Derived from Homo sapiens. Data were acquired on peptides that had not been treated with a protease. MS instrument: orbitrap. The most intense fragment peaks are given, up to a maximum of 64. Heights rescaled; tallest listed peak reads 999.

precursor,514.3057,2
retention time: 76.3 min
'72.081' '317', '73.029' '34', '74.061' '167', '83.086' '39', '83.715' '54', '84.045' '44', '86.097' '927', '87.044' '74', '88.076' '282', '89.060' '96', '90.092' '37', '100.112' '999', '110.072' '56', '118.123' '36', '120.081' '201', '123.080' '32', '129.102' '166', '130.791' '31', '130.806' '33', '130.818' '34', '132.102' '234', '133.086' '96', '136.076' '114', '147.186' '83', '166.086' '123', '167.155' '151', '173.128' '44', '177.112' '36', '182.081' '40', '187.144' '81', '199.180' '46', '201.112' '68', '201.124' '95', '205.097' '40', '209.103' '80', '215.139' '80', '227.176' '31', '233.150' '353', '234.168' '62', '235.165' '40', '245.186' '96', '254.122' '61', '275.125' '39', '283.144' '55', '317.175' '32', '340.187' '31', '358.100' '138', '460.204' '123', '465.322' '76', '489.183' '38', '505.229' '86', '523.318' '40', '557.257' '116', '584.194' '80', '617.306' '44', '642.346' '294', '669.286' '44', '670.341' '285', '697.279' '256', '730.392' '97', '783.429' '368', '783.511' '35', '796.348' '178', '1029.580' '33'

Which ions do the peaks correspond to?
y(1) (132.102) | y(2) (245.186) | b(2) (275.125) | b(4) (460.204) | b(5) (557.257) | b(6) (670.341) | b(7) (783.429) | y(2)-H2O (227.176) | a(6) (642.346) | L/I immonium (86.097) | H immonium (110.072)

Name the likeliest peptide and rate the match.
HHANPILLL [99%]